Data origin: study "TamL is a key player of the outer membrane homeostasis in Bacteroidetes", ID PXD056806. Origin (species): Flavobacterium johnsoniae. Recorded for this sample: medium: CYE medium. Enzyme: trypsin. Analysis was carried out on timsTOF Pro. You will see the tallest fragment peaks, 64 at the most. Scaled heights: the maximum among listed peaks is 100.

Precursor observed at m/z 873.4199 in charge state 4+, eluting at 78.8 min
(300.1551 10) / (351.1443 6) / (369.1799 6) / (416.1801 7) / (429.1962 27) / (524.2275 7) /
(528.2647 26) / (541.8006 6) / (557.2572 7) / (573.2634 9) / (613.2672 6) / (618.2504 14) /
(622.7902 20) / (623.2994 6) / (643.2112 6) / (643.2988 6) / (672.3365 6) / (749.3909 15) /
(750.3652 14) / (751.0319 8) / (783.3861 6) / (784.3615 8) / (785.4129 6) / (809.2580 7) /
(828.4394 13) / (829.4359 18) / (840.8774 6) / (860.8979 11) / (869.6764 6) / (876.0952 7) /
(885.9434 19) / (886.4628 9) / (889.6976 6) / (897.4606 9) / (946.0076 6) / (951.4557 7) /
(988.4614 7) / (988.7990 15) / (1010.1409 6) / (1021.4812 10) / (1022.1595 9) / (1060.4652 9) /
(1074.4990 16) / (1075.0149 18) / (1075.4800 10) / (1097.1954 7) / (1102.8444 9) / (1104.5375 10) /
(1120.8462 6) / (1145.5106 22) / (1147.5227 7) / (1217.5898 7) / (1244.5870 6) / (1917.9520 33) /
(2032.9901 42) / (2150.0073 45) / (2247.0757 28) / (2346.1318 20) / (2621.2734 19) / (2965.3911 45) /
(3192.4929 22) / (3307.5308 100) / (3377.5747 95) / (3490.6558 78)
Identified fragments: 541.8006 y9^2+ | 749.3909 y13^2+ | 828.4394 y15^2+ | 885.9434 y16^2+ | 1917.9520 y17 | 2032.9901 y18 | 1074.4990 y19^2+ | 2247.0757 y20 | 2346.1318 y21 | 988.4614 y26^3+ | 1021.4812 y27^3+ | 1102.8444 y29^3+ | 3377.5747 y30 | 300.1551 b3 | 429.1962 b4 | 528.2647 b5 | 643.2988 b6 | 1145.5106 b10 | 573.2634 b10^2+ | 1244.5870 b11 | 622.7902 b11^2+ | 672.3365 b12^2+ | 860.8979 b15^2+ | 3490.6558 p | 988.7990 y26^3+ isotope
Peptide call: IADEVDC(cam)DKVVVDDFDSALNSTQHLINLGC(cam)K [99%]
Modified residues: carbamidomethylation on C7 and carbamidomethylation on C30 | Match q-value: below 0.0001 | Order not fixed by the main ion series: C7-V10, S17-A18, L19-T22, Q23-K31